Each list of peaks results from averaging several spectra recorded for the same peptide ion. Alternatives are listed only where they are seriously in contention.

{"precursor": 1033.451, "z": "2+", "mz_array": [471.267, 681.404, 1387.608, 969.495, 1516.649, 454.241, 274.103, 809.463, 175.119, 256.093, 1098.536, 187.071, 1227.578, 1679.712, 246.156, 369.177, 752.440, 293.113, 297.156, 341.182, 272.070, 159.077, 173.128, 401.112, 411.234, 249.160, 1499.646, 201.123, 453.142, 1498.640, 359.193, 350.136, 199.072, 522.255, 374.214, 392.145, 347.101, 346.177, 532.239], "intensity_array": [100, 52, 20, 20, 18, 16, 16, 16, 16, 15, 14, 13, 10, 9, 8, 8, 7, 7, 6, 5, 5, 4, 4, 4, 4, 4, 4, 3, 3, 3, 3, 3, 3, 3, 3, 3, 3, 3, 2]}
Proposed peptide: GESLYEC[Carbamidomethyl]EEC[Carbamidomethyl]GAPIPQAR
Posterior probability: 99%
Could also be: none
Modified residues: carbamidomethylation on C7 and carbamidomethylation on C10
Calculated mass: 2064.8881 Da
Explained intensity: 91%
Residues whose order the peaks leave open: G1-E2, P13-I14
Annotated peaks: 159.077 (a2), 173.128 (internal SL-CO), 175.119 (y1), 187.071 (b2), 201.123 (internal SL), 246.156 (y2), 256.093 (b3-H2O), 274.103 (b3), 293.113 (internal YE), 297.156 (internal PQA), 347.101 (internal EC[Carbamidomethyl]G), 369.177 (b4-H2O), 374.214 (y3), 453.142 (internal YEC[Carbamidomethyl]), 454.241 (y4-NH3), 471.267 (y4), 532.239 (b5-H2O), 681.404 (y6), 752.440 (y7), 809.463 (y8), 969.495 (y9), 1098.536 (y10), 1227.578 (y11), 1387.608 (y12), 1498.640 (y13-H2O), 1499.646 (y13-H2O M+1), 1516.649 (y13), 1679.712 (y14)

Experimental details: The sample originates from Escherichia coli. Fragmentation mode: HCD.